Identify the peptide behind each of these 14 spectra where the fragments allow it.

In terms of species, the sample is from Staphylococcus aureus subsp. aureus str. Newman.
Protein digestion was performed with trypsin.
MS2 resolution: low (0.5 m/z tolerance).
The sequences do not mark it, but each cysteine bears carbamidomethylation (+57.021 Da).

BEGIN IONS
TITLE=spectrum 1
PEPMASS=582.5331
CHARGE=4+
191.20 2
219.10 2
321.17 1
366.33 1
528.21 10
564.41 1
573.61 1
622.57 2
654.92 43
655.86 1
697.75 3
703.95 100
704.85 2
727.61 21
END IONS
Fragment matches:
703.95  y17+++
727.61  y18+++
219.10  b2
654.92  y16+++ or b11-H2O++
Hits:
* FAFPNELDK[Label:13C(6)15N(2)]QQCHYDAVTK[Label:13C(6)15N(2)] 0.75

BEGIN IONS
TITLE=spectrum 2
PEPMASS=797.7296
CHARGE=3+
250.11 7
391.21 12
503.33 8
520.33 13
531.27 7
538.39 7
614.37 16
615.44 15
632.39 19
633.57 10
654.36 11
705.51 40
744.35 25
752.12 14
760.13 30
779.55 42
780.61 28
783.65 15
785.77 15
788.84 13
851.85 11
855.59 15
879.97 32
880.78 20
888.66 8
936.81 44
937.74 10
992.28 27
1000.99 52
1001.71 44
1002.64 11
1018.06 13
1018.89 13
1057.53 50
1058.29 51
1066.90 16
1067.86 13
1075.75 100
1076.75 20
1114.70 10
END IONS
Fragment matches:
744.35  y8
1114.70  y11
654.36  y13++
783.65  y15++
851.85  y16++
879.97  y17++
936.81  y18++
1000.99  y19++
1057.53  y20++
705.51  y20+++
391.21  b3
520.33  b4
1018.06  b19++
1075.75  b20++
503.33  b4-NH3
250.11  a2
760.13  y21+++ or b13++
Hits:
* NYIEIGK[Label:13C(6)15N(2)]EEGK[Label:13C(6)15N(2)]LEQGGGTDDSK[Label:13C(6)15N(2)] 0.99

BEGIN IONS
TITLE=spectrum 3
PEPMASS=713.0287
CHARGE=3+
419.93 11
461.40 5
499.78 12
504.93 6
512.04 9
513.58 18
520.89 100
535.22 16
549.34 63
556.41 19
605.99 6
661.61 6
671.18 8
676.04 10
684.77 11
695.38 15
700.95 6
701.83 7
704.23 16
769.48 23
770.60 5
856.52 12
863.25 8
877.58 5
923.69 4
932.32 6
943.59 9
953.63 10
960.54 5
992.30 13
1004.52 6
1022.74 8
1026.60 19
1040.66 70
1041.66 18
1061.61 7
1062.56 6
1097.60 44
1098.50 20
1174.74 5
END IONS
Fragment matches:
769.48  y7
856.52  y8
943.59  y9
1040.66  y10
520.89  y10++
556.41  y11++
1026.60  b8
1097.60  b9
549.34  b9++
684.77  b12++
992.30  b18++
512.04  y10-H2O++
676.04  b12-H2O++
770.60  y7 isotope
1041.66  y10 isotope
1098.50  b9 isotope
Hits:
* AR[Label:13C(6)15N(4)]EYFEGYAPSSPSFALVK[Label:13C(6)15N(2)] 0.90

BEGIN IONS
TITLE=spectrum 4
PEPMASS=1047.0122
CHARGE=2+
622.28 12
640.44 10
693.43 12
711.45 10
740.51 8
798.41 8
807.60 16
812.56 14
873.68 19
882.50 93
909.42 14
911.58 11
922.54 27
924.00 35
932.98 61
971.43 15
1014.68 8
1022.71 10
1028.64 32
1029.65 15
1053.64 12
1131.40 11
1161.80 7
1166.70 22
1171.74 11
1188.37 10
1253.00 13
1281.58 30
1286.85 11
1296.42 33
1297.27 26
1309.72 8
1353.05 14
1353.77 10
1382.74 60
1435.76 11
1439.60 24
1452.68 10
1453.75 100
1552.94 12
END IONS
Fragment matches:
807.60  y7
922.54  y8
1053.64  y9
1166.70  y10
1281.58  y11
1382.74  y12
1453.75  y13
1552.94  y14
882.50  y16++
932.98  y17++
640.44  b6
711.45  b7
812.56  b8
1171.74  b11
1435.76  y13-H2O
873.68  y16-H2O++
622.28  b6-H2O
693.43  b7-H2O
1022.71  b10-H2O
Hits:
* IDTPNVATDLMDSTSYITK[Label:13C(6)15N(2)] 0.99

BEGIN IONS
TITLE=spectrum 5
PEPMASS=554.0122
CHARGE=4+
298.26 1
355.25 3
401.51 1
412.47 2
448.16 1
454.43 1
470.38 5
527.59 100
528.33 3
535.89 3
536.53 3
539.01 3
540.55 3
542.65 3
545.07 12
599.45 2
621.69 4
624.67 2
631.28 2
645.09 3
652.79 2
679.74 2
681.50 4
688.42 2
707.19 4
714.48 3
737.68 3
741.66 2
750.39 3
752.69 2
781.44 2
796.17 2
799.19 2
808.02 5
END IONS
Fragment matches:
355.25  y3
470.38  y4
599.45  y5
796.17  y13++
527.59  b8++
707.19  b11++
808.02  b13++
Hits:
* EK[Label:13C(6)15N(2)]DEIYMK[Label:13C(6)15N(2)]PDFSDEDGIR[Label:13C(6)15N(4)] 0.90

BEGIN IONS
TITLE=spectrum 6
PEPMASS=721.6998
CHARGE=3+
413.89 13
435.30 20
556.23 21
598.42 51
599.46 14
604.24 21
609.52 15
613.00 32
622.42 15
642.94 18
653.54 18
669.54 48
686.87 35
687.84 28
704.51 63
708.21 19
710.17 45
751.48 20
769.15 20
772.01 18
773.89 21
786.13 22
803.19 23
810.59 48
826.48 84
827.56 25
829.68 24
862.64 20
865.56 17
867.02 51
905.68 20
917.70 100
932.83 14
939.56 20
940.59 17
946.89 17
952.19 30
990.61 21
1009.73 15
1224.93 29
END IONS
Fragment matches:
435.30  y3
598.42  y4
826.48  y6
413.89  y6++
939.56  y7
769.15  y12++
917.70  y15++
556.23  b10++
613.00  b11++
669.54  b12++
946.89  b16++
609.52  b6-H2O
710.17  b13-H2O++
599.46  y4 isotope
827.56  y6 isotope
Hits:
* SELPAEINEQLIVEYYSR[Label:13C(6)15N(4)] 0.90

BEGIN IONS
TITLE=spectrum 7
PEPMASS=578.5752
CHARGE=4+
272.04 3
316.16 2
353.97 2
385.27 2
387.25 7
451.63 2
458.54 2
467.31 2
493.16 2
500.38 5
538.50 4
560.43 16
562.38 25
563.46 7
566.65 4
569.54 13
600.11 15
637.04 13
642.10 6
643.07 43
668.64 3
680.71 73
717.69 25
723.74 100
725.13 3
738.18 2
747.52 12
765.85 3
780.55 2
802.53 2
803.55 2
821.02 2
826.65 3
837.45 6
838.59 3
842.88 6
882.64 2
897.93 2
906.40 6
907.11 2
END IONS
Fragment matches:
316.16  y2
387.25  y3
500.38  y4
738.18  y12++
562.38  y14+++
600.11  y15+++
643.07  y16+++
680.71  y17+++
723.74  y18+++
747.52  y19+++
272.04  b3
385.27  b4
837.45  b8
838.59  b8 isotope
Hits:
* AAELELPLTK[Label:13C(6)15N(2)]EEK[Label:13C(6)15N(2)]ETLIAMR[Label:13C(6)15N(4)] 0.99

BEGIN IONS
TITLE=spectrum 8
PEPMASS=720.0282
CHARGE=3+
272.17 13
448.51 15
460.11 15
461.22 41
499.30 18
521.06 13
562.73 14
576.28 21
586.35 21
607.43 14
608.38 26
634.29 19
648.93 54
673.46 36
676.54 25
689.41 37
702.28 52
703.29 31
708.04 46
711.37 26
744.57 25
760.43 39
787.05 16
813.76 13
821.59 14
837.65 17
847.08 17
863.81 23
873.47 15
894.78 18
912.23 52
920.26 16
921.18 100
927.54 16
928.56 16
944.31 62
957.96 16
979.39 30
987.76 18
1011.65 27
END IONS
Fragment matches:
272.17  y2
499.30  y4
586.35  y5
673.46  y6
744.57  y7
873.47  y8
921.18  y17++
927.54  b8
708.04  b13++
787.05  b15++
944.31  b18++
987.76  b19++
607.43  y12-H2O++
821.59  b16-H2O++
Hits:
* FGIPSYYVIASSEASSNLSR[Label:13C(6)15N(4)] 0.90

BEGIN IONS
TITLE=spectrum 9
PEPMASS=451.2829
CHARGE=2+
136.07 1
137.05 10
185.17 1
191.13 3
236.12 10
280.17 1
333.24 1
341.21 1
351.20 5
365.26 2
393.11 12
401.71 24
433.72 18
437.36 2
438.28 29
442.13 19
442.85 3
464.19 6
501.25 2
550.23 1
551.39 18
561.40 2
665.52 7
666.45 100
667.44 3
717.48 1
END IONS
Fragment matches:
185.17  y1
341.21  y3
438.28  y4
551.39  y5
666.45  y6
401.71  y7++
236.12  b2
351.20  b3
464.19  b4
561.40  b5
717.48  b7
333.24  b3-H2O
442.13  precursor-H2O++
667.44  y6 isotope
Hits:
* VK[Label:13C(6)15N(2)]DLPGVR[Label:13C(6)15N(4)] 0.99

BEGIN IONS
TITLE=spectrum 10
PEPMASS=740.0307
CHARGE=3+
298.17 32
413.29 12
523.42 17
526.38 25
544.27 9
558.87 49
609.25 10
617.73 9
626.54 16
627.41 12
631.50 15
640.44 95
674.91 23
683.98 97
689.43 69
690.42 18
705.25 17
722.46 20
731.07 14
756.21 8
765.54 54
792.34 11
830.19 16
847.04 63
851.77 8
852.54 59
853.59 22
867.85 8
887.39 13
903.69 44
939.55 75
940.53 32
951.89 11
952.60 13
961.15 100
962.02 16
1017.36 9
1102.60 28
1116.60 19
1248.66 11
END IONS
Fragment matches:
298.17  y2
413.29  y3
526.38  y4
689.43  y5
852.54  y6
939.55  y7
1102.60  y8
523.42  b9++
1116.60  b10
558.87  b10++
640.44  b11++
683.98  b12++
765.54  b13++
847.04  b14++
903.69  b15++
961.15  b16++
1017.36  b17++
631.50  b11-H2O++
674.91  b12-H2O++
951.89  b16-H2O++
690.42  y5 isotope
853.59  y6 isotope
940.53  y7 isotope
Hits:
* VK[Label:13C(6)15N(2)]EHGLDEEAYSYYLDLR[Label:13C(6)15N(4)] 0.99

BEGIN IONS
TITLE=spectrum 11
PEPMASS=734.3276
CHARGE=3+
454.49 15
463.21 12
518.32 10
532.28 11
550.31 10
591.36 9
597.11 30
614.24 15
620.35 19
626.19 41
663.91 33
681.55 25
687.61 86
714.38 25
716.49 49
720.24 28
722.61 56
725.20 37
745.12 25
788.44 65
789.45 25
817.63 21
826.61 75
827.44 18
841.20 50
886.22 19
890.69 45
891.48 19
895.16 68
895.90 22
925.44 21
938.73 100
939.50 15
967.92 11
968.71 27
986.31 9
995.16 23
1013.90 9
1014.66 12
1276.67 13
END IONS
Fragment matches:
614.24  y4
788.44  y6
925.44  y7
463.21  y7++
745.12  y13++
826.61  y14++
895.16  y15++
938.73  y16++
626.19  y16+++
995.16  y17++
663.91  y17+++
687.61  y18+++
550.31  b5
1276.67  b12
1013.90  b18++
532.28  b5-H2O
597.11  y15+++ or y4-NH3
789.45  y6 isotope
Hits:
* [Delta:H(2)C(2)]-DALSHYFGSSGQHSSYFER 0.75

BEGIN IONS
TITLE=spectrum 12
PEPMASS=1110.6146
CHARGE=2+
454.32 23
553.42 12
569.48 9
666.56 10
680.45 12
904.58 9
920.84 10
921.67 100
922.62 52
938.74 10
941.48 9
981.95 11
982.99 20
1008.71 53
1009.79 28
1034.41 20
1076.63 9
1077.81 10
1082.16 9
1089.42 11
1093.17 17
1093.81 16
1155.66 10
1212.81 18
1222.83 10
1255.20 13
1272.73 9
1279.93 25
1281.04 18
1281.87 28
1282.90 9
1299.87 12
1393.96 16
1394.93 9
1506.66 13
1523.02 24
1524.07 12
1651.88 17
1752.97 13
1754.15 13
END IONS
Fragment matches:
454.32  y4
553.42  y5
666.56  y6
921.67  y9
1008.71  y10
1222.83  y12
1279.93  y13
1393.96  y14
1523.02  y15
1651.88  y16
1752.97  y17
569.48  b6
941.48  b9
1212.81  b12
1299.87  b13
904.58  y9-NH3
680.45  b7-H2O
1093.81  b11-H2O
1281.87  b13-H2O
922.62  y9 isotope
1009.79  y10 isotope
1281.04  y13 isotope
1282.90  b13-H2O isotope
1394.93  y14 isotope
1524.07  y15 isotope
1754.15  y17 isotope
Hits:
* ALGLITEENGITSPSAIVGLEK[Label:13C(6)15N(2)] 0.99

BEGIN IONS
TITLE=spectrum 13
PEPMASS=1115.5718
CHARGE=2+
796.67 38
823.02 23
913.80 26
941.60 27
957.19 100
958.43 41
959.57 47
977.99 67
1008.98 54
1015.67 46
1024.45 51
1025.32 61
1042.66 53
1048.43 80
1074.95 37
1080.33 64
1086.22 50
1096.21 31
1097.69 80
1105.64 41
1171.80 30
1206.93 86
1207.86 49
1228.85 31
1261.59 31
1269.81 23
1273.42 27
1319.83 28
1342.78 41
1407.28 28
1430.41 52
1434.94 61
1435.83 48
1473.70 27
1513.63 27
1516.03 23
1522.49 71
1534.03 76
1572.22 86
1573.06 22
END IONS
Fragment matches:
1105.64  y9
1206.93  y10
1319.83  y11
1434.94  y12
1534.03  y13
796.67  b8
1513.63  b14
1516.03  y13-H2O
1207.86  y10 isotope
1435.83  y12 isotope
Hits:
* PSMPNAVVDITPQYVDDKLK 0.90

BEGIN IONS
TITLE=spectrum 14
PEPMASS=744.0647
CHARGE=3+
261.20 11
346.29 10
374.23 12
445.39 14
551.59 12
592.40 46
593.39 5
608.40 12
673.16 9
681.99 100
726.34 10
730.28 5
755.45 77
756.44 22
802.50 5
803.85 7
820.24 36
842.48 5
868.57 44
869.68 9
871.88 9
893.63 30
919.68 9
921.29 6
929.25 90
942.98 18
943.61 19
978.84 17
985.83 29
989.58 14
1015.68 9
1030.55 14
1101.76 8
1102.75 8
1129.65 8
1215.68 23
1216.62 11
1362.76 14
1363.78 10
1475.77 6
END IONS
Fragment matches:
868.57  y7
1215.68  y10
608.40  y10++
1475.77  y12
755.45  b7
1015.68  b9
673.16  b12-H2O++ or y11-H2O++
681.99  y11++ or b12++
1362.76  y11 or b12
756.44  b7 isotope
869.68  y7 isotope
1216.62  y10 isotope
Hits:
* [Delta:H(2)C(2)]-ADIIDNSIFYALSVLKM[Oxidation]FK 0.35